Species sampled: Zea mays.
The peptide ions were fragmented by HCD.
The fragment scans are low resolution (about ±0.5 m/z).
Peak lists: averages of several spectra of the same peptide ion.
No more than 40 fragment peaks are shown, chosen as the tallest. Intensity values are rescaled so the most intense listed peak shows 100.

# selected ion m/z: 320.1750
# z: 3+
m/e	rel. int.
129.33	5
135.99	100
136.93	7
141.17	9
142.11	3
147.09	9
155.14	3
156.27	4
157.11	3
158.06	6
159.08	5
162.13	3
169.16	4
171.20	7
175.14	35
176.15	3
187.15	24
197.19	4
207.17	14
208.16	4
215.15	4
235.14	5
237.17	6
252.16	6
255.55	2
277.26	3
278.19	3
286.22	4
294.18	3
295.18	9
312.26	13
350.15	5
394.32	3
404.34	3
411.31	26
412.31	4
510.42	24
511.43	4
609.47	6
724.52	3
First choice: YADVVVHR
Probability: 99%
Formula: C43H67N13O12 | Explained intensity: 65% | Backbone bonds with an ion: 6 of 7 | Order taken from the database: Y1-A2
Peak annotations: imm. Y at 135.99, y1 at 175.14, y3 at 411.31, y4 at 510.42, a2 at 207.17, y2 at 312.26, y2-17 at 295.18, y5 at 609.47, b3 at 350.15, b2 at 235.14, y4 iso1 at 511.43, y3 iso1 at 412.31, y6 at 724.52, y2-18 at 294.18, y3-17 at 394.32